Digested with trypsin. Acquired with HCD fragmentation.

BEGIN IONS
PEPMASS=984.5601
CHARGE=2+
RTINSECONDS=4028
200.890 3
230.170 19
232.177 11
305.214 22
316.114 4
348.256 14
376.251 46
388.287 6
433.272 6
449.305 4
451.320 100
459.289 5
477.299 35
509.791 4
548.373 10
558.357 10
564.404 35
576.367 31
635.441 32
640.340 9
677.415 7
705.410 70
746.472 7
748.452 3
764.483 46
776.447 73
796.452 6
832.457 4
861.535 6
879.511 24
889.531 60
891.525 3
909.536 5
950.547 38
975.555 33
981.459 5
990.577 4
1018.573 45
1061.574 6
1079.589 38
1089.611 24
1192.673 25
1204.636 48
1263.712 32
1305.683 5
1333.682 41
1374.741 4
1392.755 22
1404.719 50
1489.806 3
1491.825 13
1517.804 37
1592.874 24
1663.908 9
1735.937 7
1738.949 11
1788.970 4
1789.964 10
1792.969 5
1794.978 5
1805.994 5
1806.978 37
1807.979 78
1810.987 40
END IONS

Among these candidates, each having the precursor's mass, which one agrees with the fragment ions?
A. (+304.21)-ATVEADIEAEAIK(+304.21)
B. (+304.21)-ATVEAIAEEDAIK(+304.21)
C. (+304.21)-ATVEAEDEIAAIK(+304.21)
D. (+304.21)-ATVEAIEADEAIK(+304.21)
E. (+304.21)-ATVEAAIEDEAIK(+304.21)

(+304.21)-ATVEAIEADEAIK(+304.21), labeled D.

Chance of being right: 0.99
Assigned peaks:
305.214: whole tag
316.114: int(EAD)
348.256: a1
376.251: b1
449.305: a2
451.320: y1
459.289: b2-18
477.299: b2
548.373: a3
558.357: b3-18
564.404: y2
576.367: b3
635.441: y3
677.415: a4
705.410: b4
746.472: y4-18
748.452: a5
764.483: y4
776.447: b5
861.535: a6
879.511: y5
889.531: b6
950.547: y6
975.555: precursor-18(2+)
990.577: a7
1018.573: b7
1061.574: y7-18
1079.589: y7
1089.611: b8
1192.673: y8
1204.636: b9
1263.712: y9
1305.683: a10
1333.682: b10
1374.741: y10-18
1392.755: y10
1404.719: b11
1489.806: a12
1491.825: y11
1517.804: b12
1592.874: y12